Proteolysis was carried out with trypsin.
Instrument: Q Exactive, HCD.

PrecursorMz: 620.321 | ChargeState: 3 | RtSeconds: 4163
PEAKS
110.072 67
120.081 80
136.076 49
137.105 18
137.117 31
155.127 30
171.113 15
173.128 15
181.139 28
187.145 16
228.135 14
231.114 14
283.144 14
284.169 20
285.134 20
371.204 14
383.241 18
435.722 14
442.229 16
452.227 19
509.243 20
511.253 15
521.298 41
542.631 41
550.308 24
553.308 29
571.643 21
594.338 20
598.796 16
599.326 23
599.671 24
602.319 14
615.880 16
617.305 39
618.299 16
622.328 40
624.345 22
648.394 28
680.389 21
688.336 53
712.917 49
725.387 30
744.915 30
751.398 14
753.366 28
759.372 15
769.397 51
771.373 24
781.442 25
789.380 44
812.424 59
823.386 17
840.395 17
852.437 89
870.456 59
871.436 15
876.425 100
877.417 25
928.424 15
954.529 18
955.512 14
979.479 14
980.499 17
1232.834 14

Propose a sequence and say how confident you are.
{"VNTHGIFTISTASM[Oxidation]VEK[Label:13C(6)15N(2)]": 0.99}

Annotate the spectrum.
110.072 imm(H)
120.081 imm(F)
137.117 y1-H2O
155.127 y1
171.113 internal GI
284.169 y2
383.241 y3
435.722 b8++
452.227 b4
509.243 b5
553.308 y5-CH4SO
594.338 a6
617.305 y5
622.328 b6
624.345 y6-CH4SO
688.336 y6
725.387 y7-CH4SO
751.398 b7-H2O
769.397 b7
771.373 y7-H2O
789.380 y7
812.424 y8-CH4SO
852.437 b8-H2O
870.456 b8
871.436 y16-H2O++
876.425 y8